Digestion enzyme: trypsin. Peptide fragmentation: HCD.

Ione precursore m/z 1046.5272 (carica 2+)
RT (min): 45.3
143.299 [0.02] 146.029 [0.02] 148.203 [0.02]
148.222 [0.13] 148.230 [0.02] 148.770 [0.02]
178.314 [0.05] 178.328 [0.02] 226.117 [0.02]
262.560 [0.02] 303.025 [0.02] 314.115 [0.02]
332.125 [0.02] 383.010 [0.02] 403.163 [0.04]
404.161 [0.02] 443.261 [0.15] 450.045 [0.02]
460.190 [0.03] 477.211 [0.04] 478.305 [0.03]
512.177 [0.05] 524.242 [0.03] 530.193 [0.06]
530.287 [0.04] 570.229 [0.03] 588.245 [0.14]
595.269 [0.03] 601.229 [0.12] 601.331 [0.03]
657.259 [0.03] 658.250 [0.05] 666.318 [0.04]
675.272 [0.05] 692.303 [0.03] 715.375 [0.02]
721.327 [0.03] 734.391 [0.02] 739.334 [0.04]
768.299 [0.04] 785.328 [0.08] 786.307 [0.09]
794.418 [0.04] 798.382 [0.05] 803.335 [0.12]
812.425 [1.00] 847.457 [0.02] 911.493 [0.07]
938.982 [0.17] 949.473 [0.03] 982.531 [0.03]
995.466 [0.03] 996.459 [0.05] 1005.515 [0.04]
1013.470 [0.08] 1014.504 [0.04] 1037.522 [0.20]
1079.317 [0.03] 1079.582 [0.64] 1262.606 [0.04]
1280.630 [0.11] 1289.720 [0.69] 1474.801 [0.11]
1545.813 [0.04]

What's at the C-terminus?
Lysine (K)

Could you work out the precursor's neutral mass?
Applying (m/z − 1.00728) × 2 yields 2091.040 Da.

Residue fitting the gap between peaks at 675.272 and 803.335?
The distance between the peaks is 128.063, which fits the residue mass of glutamine (Q), 128.059.

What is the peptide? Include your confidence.
1. QSPSM[+15.9949]AGQPLPAVPGGASPQAK: 99%

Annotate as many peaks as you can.
226.117 int. QP; 314.115 int. PSM[+15.9949]-H2O; 332.125 int. PSM[+15.9949]; 403.163 int. PSM[+15.9949]A; 404.161 int. M[+15.9949]AGQ; 443.261 y4; 478.305 int. PLPAV; 530.193 b5-NH3; 588.245 int. PSM[+15.9949]AGQ; 601.229 b6-NH3; 601.331 y6; 657.259 b7-H2O; 658.250 b7-NH3; 675.272 b7; 715.375 y8; 739.334 b8-CH4SO; 785.328 b8-H2O; 786.307 b8-NH3; 794.418 y9-H2O; 803.335 b8; 812.425 y9; 911.493 y10; 938.982 y20++; 949.473 b10-CH4SO; 982.531 y11; 995.466 b10-H2O; 1013.470 b10; 1037.522 prec-H2O++; 1079.582 y12; 1280.630 b13; 1289.720 y14; 1474.801 y16

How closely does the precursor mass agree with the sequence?
m/z calculated: 1046.5282. Resulting error: -1.0 ppm.

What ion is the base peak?
Assignment for m/z 812.425: y9, i.e. the last 9 residues (PGGASPQAK), charge 1+.

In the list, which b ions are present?
b7, b8, b10 and b13.

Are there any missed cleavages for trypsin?
No, none.